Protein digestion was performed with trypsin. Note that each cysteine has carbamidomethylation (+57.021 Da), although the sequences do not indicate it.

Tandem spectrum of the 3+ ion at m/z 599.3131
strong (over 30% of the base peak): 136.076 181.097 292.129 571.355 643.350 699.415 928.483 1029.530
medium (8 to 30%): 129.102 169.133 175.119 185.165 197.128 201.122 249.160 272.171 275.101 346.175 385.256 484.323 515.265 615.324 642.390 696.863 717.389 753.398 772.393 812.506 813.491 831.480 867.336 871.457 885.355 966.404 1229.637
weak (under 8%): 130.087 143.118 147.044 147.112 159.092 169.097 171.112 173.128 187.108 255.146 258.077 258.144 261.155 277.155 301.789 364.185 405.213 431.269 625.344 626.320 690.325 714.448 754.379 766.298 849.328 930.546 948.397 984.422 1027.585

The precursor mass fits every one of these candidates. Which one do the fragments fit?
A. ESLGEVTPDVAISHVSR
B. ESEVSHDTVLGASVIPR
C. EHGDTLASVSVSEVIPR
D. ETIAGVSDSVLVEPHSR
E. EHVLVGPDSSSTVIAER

Candidate B: ESEVSHDTVLGASVIPR. Matches (b and y ions) = 1 for A, 10 for B, 4 for C, 1 for D and 1 for E.

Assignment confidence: 0.99
Labelled peaks: y1 175.119; y2 272.171; y3 385.256; y4 484.323; y5 571.355; y6 642.390; y7 699.415; y8 812.506; b8 885.355; b9 984.422; y2-NH3 255.146; y14-NH3²⁺ 717.389; b7-H2O 766.298; b8-H2O 867.336; b9-H2O 966.404; internal ASV 258.144
Another precursor seems to contribute: YQLYSLTGVEPDRQK, charge 3, m/z 599.64; its peaks: y1 147.112; b2 292.129; b3 405.213; y3 431.269; y5 643.350; y6 772.393; y7 871.457; y8 928.483; y9 1029.530; y11 1229.637